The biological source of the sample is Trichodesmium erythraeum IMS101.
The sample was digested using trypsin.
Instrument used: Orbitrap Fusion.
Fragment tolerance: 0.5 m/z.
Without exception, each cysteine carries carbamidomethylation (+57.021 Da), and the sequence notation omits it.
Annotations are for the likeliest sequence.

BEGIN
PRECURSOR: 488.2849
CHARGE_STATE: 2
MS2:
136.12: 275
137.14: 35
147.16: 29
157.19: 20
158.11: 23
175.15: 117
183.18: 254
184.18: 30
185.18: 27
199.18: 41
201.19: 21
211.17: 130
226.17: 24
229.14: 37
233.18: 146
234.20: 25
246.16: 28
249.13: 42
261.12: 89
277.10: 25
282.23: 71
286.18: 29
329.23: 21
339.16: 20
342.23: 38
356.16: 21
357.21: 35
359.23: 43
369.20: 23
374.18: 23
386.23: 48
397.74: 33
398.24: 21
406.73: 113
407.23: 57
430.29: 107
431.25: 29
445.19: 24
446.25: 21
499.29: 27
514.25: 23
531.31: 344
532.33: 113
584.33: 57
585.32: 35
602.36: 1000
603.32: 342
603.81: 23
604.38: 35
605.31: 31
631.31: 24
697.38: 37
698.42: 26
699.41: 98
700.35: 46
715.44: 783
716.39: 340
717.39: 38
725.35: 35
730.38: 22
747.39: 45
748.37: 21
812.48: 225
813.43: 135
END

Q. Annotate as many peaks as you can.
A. {"157.19": "y(1)-H2O", "158.11": "y(1)-NH3", "175.15": "y(1)", "229.14": "y(2)-NH3", "233.18": "a(2)", "246.16": "y(2)", "261.12": "b(2)", "342.23": "y(3)-NH3", "356.16": "b(3)-H2O", "359.23": "y(3)", "374.18": "b(3)", "406.73": "y(8) 2+", "430.29": "y(4)", "431.25": "y(4) iso1", "445.19": "b(4)", "514.25": "y(5)-NH3", "531.31": "y(5)", "532.33": "y(5) iso1", "584.33": "y(6)-H2O", "602.36": "y(6)", "603.32": "y(6) iso1", "697.38": "y(7)-H2O", "715.44": "y(7)", "716.39": "y(7) iso1", "730.38": "b(7)", "812.48": "y(8)", "813.43": "y(8) iso1"}

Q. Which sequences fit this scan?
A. YPLATALAR, 0.99

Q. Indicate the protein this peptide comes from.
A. Argininosuccinate synthase (argG, Q117P0), residues 89 to 97.

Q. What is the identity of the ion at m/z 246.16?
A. The annotation at m/z 246.16 is y(2), which stands for the last 2 residues (AR), charge 1+.

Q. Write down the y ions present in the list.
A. y1, y2, y3, y4, y5, y6, y7 and y8.

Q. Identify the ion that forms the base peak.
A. m/z 602.36 = y(6); the last 6 residues (ATALAR), charge 1+.